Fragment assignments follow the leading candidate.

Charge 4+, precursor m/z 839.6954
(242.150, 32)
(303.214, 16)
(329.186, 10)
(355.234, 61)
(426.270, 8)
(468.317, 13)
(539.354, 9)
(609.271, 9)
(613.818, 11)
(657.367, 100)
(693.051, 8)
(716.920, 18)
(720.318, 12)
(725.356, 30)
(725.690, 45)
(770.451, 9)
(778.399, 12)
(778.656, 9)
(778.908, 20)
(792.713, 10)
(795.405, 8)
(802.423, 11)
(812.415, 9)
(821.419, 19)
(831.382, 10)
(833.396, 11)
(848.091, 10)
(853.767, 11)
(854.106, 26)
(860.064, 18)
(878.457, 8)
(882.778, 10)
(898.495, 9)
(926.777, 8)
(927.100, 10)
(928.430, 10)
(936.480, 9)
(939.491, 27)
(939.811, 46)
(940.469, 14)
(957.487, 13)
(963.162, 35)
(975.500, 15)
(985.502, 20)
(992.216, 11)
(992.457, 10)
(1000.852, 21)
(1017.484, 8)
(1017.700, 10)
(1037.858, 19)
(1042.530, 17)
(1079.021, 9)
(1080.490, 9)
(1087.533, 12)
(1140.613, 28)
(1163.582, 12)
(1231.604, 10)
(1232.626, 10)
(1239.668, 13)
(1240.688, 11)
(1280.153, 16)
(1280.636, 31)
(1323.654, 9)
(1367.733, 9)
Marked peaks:
mz,ion
303.21,y2 +KR
657.37,y5 +PQE
329.19,y5²⁺
770.45,y6 +I
898.50,y7 +Q
1140.61,y9 +NQ
1239.67,y10 +V
1367.73,y11 +Q
985.50,y17²⁺
1163.58,y21²⁺
1280.64,y23²⁺ +PH
854.11,y23³⁺
939.81,y26³⁺ +GIS
355.23,b3 +LLQ
468.32,b4 +I
539.35,b5 +A
242.15,IAG internal
426.27,LQIA internal
First choice: LLQIAGISPHGN[Deamidated]ALGASMQQQVNQQIPQEKR
Match confidence: 35%
Other contenders: LLQIAGISPHGNALGASMQ[Deamidated]QQVNQQIPQEKR, 25%; LLQIAGISPHGNALGASMQQ[Deamidated]QVNQQIPQEKR, 20%; anything else, 20%
Observed mass: 3354.752 Da

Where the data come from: Species listed for the study: Homo sapiens and Mus musculus. Proteins were digested with trypsin. Which instrument? Q Exactive.